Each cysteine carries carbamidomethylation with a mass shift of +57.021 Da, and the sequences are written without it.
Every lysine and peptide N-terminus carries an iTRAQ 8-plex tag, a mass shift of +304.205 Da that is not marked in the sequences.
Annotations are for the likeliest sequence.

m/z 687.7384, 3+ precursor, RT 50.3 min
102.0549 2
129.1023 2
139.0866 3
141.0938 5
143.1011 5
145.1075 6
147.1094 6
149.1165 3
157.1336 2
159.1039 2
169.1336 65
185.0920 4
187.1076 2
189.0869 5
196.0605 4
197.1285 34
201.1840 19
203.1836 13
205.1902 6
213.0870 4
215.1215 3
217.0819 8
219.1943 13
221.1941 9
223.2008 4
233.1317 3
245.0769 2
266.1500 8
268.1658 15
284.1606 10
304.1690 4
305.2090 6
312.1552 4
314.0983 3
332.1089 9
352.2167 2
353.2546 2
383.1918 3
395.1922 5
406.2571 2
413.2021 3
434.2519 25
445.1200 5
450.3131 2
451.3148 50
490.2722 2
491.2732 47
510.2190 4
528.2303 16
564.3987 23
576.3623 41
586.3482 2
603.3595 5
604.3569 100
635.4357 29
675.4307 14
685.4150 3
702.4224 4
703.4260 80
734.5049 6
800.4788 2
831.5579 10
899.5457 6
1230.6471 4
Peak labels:
451.31: y1
564.40: y2
635.44: y3
734.50: y4
831.56: y5
434.25: b1
491.27: b2
604.36: b3
703.43: b4
800.48: b5
899.55: b6
1230.65: b9
586.35: b3-H2O
685.42: b4-H2O
406.26: a1
576.36: a3
675.43: a4
169.13: internal VP-CO
185.09: internal DP-CO
187.11: internal VS
189.09: internal SE-CO
197.13: internal VP
213.09: internal DP
217.08: internal SE
245.08: internal ED
266.15: internal PVS-H2O
268.17: internal PVA
284.16: internal PVS
312.16: internal DPV
314.10: internal SED-H2O
332.11: internal SED
383.19: internal DPVA
413.20: internal PVSE
528.23: internal PVSED
102.05: immonium E
305.21: whole tag
Interpretation: EGLVPVSEDPVAIK
Reliability: near certain, 99%
Other contenders: n/a
Modified residues: only the fixed ones; Molecular formula: C79[13C]14H157N21[15N]2O28; Theoretical neutral mass: 2060.1979 Da; Mass error: -2.2 ppm; Matched intensity: 82%; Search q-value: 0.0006; Measured neutral mass: 2060.193 Da

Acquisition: Species: Rattus rattus. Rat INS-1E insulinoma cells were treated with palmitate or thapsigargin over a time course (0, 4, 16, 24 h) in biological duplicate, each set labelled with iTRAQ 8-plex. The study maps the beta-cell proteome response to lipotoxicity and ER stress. Cleaved with trypsin. The measurements used LTQ Orbitrap Velos as the mass spectrometer and HCD for fragmentation.